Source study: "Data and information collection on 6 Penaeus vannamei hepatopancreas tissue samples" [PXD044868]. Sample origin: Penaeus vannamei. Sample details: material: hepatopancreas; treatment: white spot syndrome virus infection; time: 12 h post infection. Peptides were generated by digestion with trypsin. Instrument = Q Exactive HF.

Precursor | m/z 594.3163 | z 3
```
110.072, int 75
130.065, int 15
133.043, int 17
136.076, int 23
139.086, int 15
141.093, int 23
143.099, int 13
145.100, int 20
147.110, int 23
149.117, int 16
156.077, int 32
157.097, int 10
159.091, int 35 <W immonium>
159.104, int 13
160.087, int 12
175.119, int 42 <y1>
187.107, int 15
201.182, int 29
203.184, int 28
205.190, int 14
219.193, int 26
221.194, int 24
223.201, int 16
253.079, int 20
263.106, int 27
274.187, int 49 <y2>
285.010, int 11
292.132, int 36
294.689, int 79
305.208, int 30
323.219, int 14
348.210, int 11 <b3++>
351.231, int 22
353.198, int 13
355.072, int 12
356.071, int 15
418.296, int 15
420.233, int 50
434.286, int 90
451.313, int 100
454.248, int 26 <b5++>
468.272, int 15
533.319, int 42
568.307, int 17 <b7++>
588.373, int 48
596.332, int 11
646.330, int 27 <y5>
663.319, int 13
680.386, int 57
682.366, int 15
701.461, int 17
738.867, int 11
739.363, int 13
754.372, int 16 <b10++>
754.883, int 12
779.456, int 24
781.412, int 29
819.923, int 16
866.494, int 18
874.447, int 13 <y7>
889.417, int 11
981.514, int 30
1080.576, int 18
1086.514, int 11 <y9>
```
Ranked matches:
1. [+304.2054]-FSRPDIDGWEVR (40%)
Precursor neutral mass: 1779.927 Da